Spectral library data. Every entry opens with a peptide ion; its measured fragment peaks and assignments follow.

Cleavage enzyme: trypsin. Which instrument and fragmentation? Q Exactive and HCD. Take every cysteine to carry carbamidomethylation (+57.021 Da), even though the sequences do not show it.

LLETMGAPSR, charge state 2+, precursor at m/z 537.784
x=101.071 y=5 int GA-CO
x=102.055 y=4 Imm-E
x=104.053 y=4 Imm-M
x=110.072 y=22
x=120.082 y=7
x=129.066 y=1 int GA
x=129.103 y=18
x=130.087 y=10
x=131.118 y=2
x=136.076 y=12
x=143.118 y=1
x=147.113 y=18
x=149.045 y=1
x=167.094 y=2
x=169.133 y=1
x=171.113 y=2
x=175.119 y=9 y1
x=185.091 y=2 int PS
x=185.128 y=2
x=185.165 y=2
x=199.181 y=100 a2
x=201.124 y=1
x=213.087 y=5 int ET-H2O
x=215.139 y=3 int LE-CO
x=215.244 y=2
x=218.150 y=5
x=221.101 y=1
x=225.098 y=3
x=227.176 y=41 b2
x=228.135 y=1
x=231.098 y=2 int ET
x=235.143 y=4
x=242.151 y=7
x=243.134 y=6 int LE
x=244.133 y=2 y5^2+
x=249.099 y=2
x=259.176 y=1
x=261.156 y=2
x=267.117 y=2
x=273.135 y=6
x=275.172 y=14
x=299.062 y=5
x=299.172 y=2
x=301.061 y=2
x=301.130 y=2
x=301.504 y=3
x=309.655 y=2 y6^2+
x=310.176 y=1
x=326.171 y=2 int LET-H2O
x=342.177 y=10 y3-NH3
x=344.129 y=3
x=344.180 y=4 int LET
x=356.218 y=4 b3
x=357.175 y=1
x=359.204 y=20 y3
x=388.256 y=11
x=401.147 y=2
x=416.038 y=1
x=430.244 y=6 y4
x=439.254 y=2 b4-H2O
x=457.266 y=2 b4
x=479.274 y=2
x=487.263 y=49 y5
x=499.221 y=3
x=503.284 y=2
x=507.269 y=4
x=508.240 y=4
x=510.231 y=1
x=519.250 y=4
x=528.763 y=1
x=554.750 y=2
x=563.259 y=2
x=563.754 y=6
x=594.298 y=2
x=618.304 y=26 y6
x=622.357 y=1
x=628.213 y=2
x=631.336 y=1
x=648.310 y=1
x=657.316 y=5
x=684.321 y=1
x=684.824 y=1
x=692.838 y=16
x=701.340 y=1 y7-H2O
x=719.351 y=48 y7
x=773.446 y=4
x=791.372 y=4
x=830.383 y=12 y8-H2O
x=832.430 y=3
x=848.205 y=1
x=848.394 y=69 y8
x=869.350 y=1
x=878.403 y=12
x=936.514 y=2
x=943.472 y=2 y9-H2O
x=961.479 y=10 y9
x=962.465 y=5
x=997.420 y=9
x=1015.466 y=12
x=1110.492 y=2
ID confidence: 0.99

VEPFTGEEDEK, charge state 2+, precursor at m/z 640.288
x=101.071 y=4
x=102.055 y=15 Imm-E
x=110.072 y=22
x=116.824 y=3
x=120.081 y=13 Imm-F
x=129.067 y=3
x=129.102 y=14 y1-H2O
x=130.086 y=6 y1-NH3
x=136.076 y=3
x=147.113 y=16 y1
x=156.077 y=8
x=157.134 y=8
x=159.077 y=2 int TG
x=160.078 y=3
x=160.091 y=2
x=169.134 y=2
x=175.119 y=7
x=183.112 y=7
x=185.129 y=8
x=187.145 y=13
x=201.124 y=73 a2
x=209.092 y=3
x=213.087 y=7
x=215.140 y=9
x=217.081 y=3
x=217.134 y=56 int PF-CO
x=221.128 y=2
x=229.118 y=45 b2
x=230.118 y=2
x=240.098 y=2
x=240.135 y=3
x=245.129 y=35 int PF
x=246.156 y=3
x=249.098 y=2
x=253.094 y=2
x=257.161 y=12
x=258.114 y=3
x=258.145 y=28 y2-H2O
x=266.125 y=26
x=275.172 y=20
x=276.156 y=24 y2
x=284.135 y=3
x=301.514 y=3
x=312.157 y=2
x=346.178 y=10 int PFT
x=348.167 y=8
x=361.187 y=3
x=365.194 y=3
x=366.178 y=50
x=373.211 y=2
x=377.192 y=8
x=381.154 y=2
x=383.205 y=19
x=391.183 y=2 y3
x=394.221 y=3
x=409.148 y=2
x=412.231 y=85
x=449.209 y=2
x=466.242 y=6
x=476.229 y=11
x=494.237 y=60
x=502.225 y=2
x=510.232 y=2
x=512.247 y=10
x=517.227 y=36 y9-H2O^2+
x=520.224 y=7 y4
x=526.234 y=92 y9^2+
x=527.260 y=13
x=528.276 y=2
x=561.315 y=7
x=576.329 y=4
x=580.243 y=2
x=604.319 y=2
x=605.305 y=7
x=622.333 y=45
x=623.320 y=13
x=649.265 y=3 y5
x=661.275 y=3
x=679.302 y=2
x=706.291 y=32 y6
x=708.373 y=3
x=758.299 y=3
x=761.404 y=2
x=776.307 y=22
x=789.333 y=3 y7-H2O
x=807.337 y=92 y7
x=819.380 y=6
x=887.375 y=8
x=888.379 y=12
x=905.349 y=6
x=923.365 y=3
x=936.401 y=9 y8-H2O
x=937.392 y=2
x=951.463 y=2
x=954.404 y=46 y8
x=987.457 y=6
x=1033.446 y=4 y9-H2O
x=1051.460 y=100 y9
x=1064.457 y=2
x=1065.494 y=2
ID confidence: 0.99

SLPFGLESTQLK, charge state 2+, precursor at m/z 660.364
x=101.072 y=13 Imm-Q
x=102.056 y=9 Imm-E
x=110.072 y=14
x=120.081 y=37 Imm-F
x=129.103 y=12 y1-H2O
x=130.087 y=9 y1-NH3
x=136.076 y=30
x=143.118 y=22
x=147.113 y=19 y1
x=155.082 y=10
x=159.092 y=8
x=171.113 y=16
x=173.129 y=38 a2
x=175.119 y=13
x=183.113 y=11 b2-H2O
x=183.150 y=36
x=185.129 y=5
x=187.071 y=25
x=189.160 y=5
x=197.056 y=11
x=199.181 y=7
x=201.124 y=17 b2
x=211.144 y=41
x=215.067 y=50
x=216.098 y=8
x=217.134 y=31
x=229.119 y=5
x=235.120 y=13
x=243.171 y=10 y2-NH3
x=245.129 y=14
x=248.162 y=8
x=251.152 y=7
x=256.130 y=6
x=268.130 y=21
x=271.168 y=5
x=276.133 y=7
x=284.125 y=16
x=286.140 y=45
x=296.125 y=41
x=300.156 y=17
x=302.151 y=10
x=314.135 y=100
x=319.200 y=10
x=324.228 y=18
x=333.155 y=7
x=371.194 y=6
x=404.194 y=6
x=413.201 y=28
x=444.235 y=9
x=452.733 y=5
x=460.292 y=6
x=484.272 y=5
x=497.296 y=9
x=505.278 y=21
x=519.789 y=12
x=544.278 y=5
x=545.822 y=15
x=560.307 y=47 y10^2+
x=561.797 y=5
x=576.335 y=8 y5
x=585.793 y=27
x=590.272 y=11
x=594.290 y=10
x=616.306 y=6
x=621.312 y=6
x=623.378 y=8
x=633.337 y=8
x=642.440 y=6
x=705.378 y=13 y6
x=707.376 y=17
x=716.377 y=5
x=743.449 y=9
x=760.376 y=5
x=776.392 y=6
x=779.491 y=5
x=780.394 y=9
x=790.402 y=5
x=794.409 y=5
x=797.919 y=6
x=818.460 y=7 y7
x=837.426 y=69
x=856.526 y=14
x=857.516 y=6
x=875.485 y=41 y8
x=887.459 y=33
x=890.460 y=6
x=904.454 y=7
x=905.471 y=5
x=908.465 y=85
x=917.470 y=6
x=922.461 y=15
x=1007.532 y=52
x=1021.525 y=6
x=1022.555 y=24 y9
x=1064.534 y=5
x=1073.519 y=6
x=1104.575 y=13
x=1119.605 y=18 y10
x=1170.578 y=33
x=1241.598 y=5
ID confidence: 0.99

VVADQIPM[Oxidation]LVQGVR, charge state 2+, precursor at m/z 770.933
x=101.071 y=8 Imm-Q
x=101.719 y=4
x=101.727 y=1
x=101.830 y=2
x=110.072 y=4
x=120.081 y=5
x=129.102 y=6
x=130.087 y=1
x=136.076 y=8
x=143.118 y=10 int VA-CO
x=147.113 y=3
x=159.092 y=2
x=171.114 y=8 int VA
x=171.149 y=25 a2
x=173.129 y=2
x=175.119 y=11 y1
x=185.165 y=2 int LV-CO
x=187.072 y=4 int AD
x=187.145 y=4
x=197.129 y=2
x=199.109 y=1
x=199.144 y=22 b2
x=200.143 y=2
x=201.123 y=2
x=204.098 y=1
x=213.160 y=3 int LV
x=214.155 y=2 int QI-CO
x=215.139 y=2
x=217.082 y=2
x=226.119 y=2
x=228.134 y=2 int VQ
x=242.151 y=2 int QI
x=243.109 y=2
x=244.093 y=9 int DQ
x=260.088 y=1
x=267.209 y=2
x=270.182 y=6 b3
x=272.172 y=6
x=286.140 y=4 int VAD
x=301.508 y=1
x=303.169 y=1
x=315.130 y=22 int ADQ
x=315.166 y=2
x=324.193 y=1
x=331.211 y=4 y3
x=341.219 y=3 int LVQ
x=357.176 y=4 int DQI
x=385.210 y=6 b4
x=400.221 y=2
x=402.236 y=5
x=414.198 y=12 int VADQ
x=423.263 y=1
x=426.263 y=2 y8-CH4SO^2+
x=428.213 y=7 int ADQI
x=429.250 y=5
x=456.243 y=1
x=457.251 y=2 int PM[Oxidation]LV
x=458.257 y=11 y8^2+
x=459.267 y=7 y4
x=468.243 y=2
x=482.266 y=2
x=485.273 y=2 a5
x=495.257 y=2 b5-H2O
x=496.244 y=3 b5-NH3
x=499.294 y=4
x=500.288 y=2
x=510.254 y=3
x=513.268 y=15 b5
x=527.283 y=10
x=558.337 y=4 y5
x=581.330 y=4
x=598.355 y=3 a6
x=608.345 y=2 b6-H2O
x=626.353 y=7 b6
x=671.418 y=3 y6
x=685.305 y=8
x=715.411 y=2
x=754.334 y=2
x=763.468 y=2
x=818.453 y=1 y7
x=823.475 y=3
x=834.484 y=2
x=851.511 y=69 y8-CH4SO
x=852.331 y=1
x=862.487 y=2
x=915.510 y=100 y8
x=963.521 y=2
x=964.590 y=6
x=1028.598 y=9 y9
x=1092.644 y=3
x=1135.641 y=3
x=1138.592 y=1
x=1139.619 y=4 y10-NH3
x=1156.662 y=4 y10
x=1177.660 y=5
x=1207.673 y=3
x=1271.681 y=4 y11
x=1272.705 y=3
x=1278.724 y=6 y12-CH4SO
x=1342.719 y=8 y12
ID confidence: 0.99

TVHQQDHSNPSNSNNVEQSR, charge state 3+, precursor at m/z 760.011
x=110.072 y=42 Imm-H
x=173.129 y=56 a2
x=175.120 y=11 y1
x=201.123 y=12 b2
x=202.081 y=6 int SN
x=262.152 y=13 y2
x=266.124 y=9 int HQ
x=267.109 y=8
x=299.135 y=7 int SNP
x=301.505 y=6
x=320.171 y=8 b3-H2O
x=338.145 y=6
x=338.184 y=36 b3
x=390.208 y=18 y3
x=409.701 y=10
x=415.171 y=13
x=415.667 y=9
x=423.697 y=14 b7^2+
x=424.176 y=28
x=466.238 y=8 b4
x=467.210 y=15 b8^2+
x=472.700 y=6
x=485.213 y=12
x=494.263 y=25
x=501.230 y=6
x=501.724 y=6
x=509.213 y=11 int HQQD
x=510.231 y=9
x=515.227 y=26 b9-H2O^2+
x=516.221 y=11
x=519.252 y=41 y4
x=524.236 y=61 b9^2+
x=525.230 y=7
x=572.759 y=14 b10^2+
x=573.247 y=13
x=595.287 y=6
x=599.258 y=6
x=607.277 y=18 b11-H2O^2+
x=607.772 y=31 b11-NH3^2+
x=614.256 y=23 int PSNSNN
x=616.285 y=69 b11^2+
x=618.326 y=24 y5
x=619.321 y=6
x=623.299 y=6
x=632.264 y=6
x=664.292 y=9 b12-H2O^2+
x=664.786 y=9 b12-NH3^2+
x=673.300 y=15 b12^2+
x=673.794 y=9
x=681.629 y=10
x=681.960 y=20
x=687.305 y=11
x=687.633 y=43
x=693.307 y=39 y18^3+
x=696.330 y=11
x=709.329 y=13 b6
x=710.289 y=5
x=716.810 y=6 b13^2+
x=724.346 y=8
x=732.367 y=26 y6
x=733.352 y=8
x=733.654 y=6
x=741.384 y=6
x=742.344 y=22
x=742.656 y=9
x=748.335 y=18
x=749.324 y=6
x=754.012 y=13 parent-H2O^3+
x=754.337 y=57 parent-NH3^3+
x=785.347 y=6 y14^2+
x=829.346 y=7 b7-NH3
x=830.852 y=7 b15^2+
x=831.353 y=10 b15^2+ isotope
x=846.401 y=37 b7
x=847.356 y=23
x=880.384 y=6 b16^2+
x=898.375 y=6 y16-NH3^2+
x=906.891 y=7 y16^2+
x=916.412 y=6 y8-NH3
x=933.437 y=58 y8
x=953.416 y=12
x=954.396 y=8
x=961.921 y=10 y17-H2O^2+
x=962.420 y=23 y17-NH3^2+
x=970.933 y=14 y17^2+
x=971.421 y=12
x=1029.456 y=13 b9-H2O
x=1030.454 y=19 b9-NH3
x=1039.459 y=34 y18^2+
x=1047.476 y=100 b9
x=1117.480 y=6 y10-NH3
x=1134.520 y=24 y10
x=1135.509 y=10
x=1145.472 y=10
x=1214.547 y=14 y11-NH3
x=1215.531 y=9
x=1231.567 y=68 b11
x=1233.554 y=9
x=1345.600 y=13 b12
x=1432.620 y=7 b13
ID confidence: 0.99